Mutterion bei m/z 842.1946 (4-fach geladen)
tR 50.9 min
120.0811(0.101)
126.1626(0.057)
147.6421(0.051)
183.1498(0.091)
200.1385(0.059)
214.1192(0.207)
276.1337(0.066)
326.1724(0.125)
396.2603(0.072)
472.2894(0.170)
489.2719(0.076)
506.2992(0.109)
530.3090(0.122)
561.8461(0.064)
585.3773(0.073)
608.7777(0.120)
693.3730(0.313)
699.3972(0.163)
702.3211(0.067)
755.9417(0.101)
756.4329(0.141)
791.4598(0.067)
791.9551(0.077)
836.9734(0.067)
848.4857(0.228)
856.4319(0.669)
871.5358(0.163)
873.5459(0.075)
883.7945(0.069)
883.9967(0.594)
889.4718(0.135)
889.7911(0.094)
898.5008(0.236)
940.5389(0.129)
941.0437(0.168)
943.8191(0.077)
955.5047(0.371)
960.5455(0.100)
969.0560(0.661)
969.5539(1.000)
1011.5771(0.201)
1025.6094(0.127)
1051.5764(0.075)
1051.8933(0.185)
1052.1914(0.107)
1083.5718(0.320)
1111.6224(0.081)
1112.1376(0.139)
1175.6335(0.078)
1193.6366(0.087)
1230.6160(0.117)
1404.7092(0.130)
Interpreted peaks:
472.2894 → y4
585.3773 → y5 +L
871.5358 → y8 +SAK
699.3972 → y12++
755.9417 → y13++ +I
791.4598 → y14++ +A
848.4857 → y15++ +N
883.9967 → y16++ +A
940.5389 → y17++ +I
969.0560 → y18++ +G
1025.6094 → y19++ +L
1175.6335 → y22++ +EGN
214.1192 → b2 +VN
960.5455 → y18-NH3++
326.1724 → internal PID
120.0811 → Imm-F
791.9551 → y14++ 13C
941.0437 → y17++ 13C
969.5539 → y18++ 13C
Call: VNPIDFENSEGNLGIANAIFEHLSAKLPISR (confidence 90%)
PTMs: none | Calculated mass: 3364.7416 Da | Explained intensity: 48% | Backbone bonds with an ion: 13 of 30 | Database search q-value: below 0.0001 | Organism: Cellulophaga lytica | Residues the ladder does not order: V1-N2, P3-S9, E10-N12, F20-L23, S24-K26, P28-R31

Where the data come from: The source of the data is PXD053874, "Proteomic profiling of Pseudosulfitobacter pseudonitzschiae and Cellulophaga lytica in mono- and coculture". The study covers Cellulophaga lytica and Pseudosulfitobacter pseudonitzschiae. Experimental condition: material: cells from agar colonies; medium: RMAR agar (1.2% agar). The digesting enzyme was trypsin. Instrument and fragmentation method: Orbitrap Exploris 480, HCD.